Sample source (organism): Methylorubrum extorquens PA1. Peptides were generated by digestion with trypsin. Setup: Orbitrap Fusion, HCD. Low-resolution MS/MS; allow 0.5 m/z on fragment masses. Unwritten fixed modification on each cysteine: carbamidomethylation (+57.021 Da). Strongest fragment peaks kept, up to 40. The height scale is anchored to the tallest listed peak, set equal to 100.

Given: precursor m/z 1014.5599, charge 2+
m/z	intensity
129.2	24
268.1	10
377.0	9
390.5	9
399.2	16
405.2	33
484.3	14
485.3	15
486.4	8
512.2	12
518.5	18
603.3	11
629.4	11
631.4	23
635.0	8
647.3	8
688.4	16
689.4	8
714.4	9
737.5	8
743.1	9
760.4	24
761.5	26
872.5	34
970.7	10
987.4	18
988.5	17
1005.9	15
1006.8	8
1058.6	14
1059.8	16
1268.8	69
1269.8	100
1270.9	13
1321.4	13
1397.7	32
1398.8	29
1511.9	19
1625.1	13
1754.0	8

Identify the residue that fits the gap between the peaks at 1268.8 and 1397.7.
Measured gap 128.9 versus residue mass 129.0: a match to glutamate (E).

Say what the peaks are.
[(1268.8, "y14"), (872.5, "y10"), (405.2, "b3"), (1397.7, "y15"), (1398.8, "y15 isotope"), (760.4, "b6"), (631.4, "y7 or b5"), (518.5, "b4"), (688.4, "y8"), (485.3, "y11-H2O++"), (1005.9, "parent-H2O++"), (1058.6, "y12"), (603.3, "a5"), (970.7, "b8"), (635.0, "y14++"), (689.4, "y8 isotope")]

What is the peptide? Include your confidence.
{"FKELIEPLADALGAAVGASR": 0.99}

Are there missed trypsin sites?
The enzyme failed to cut after K2, giving a count of 1.

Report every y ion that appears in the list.
y8, y10, y12, y14 and y15.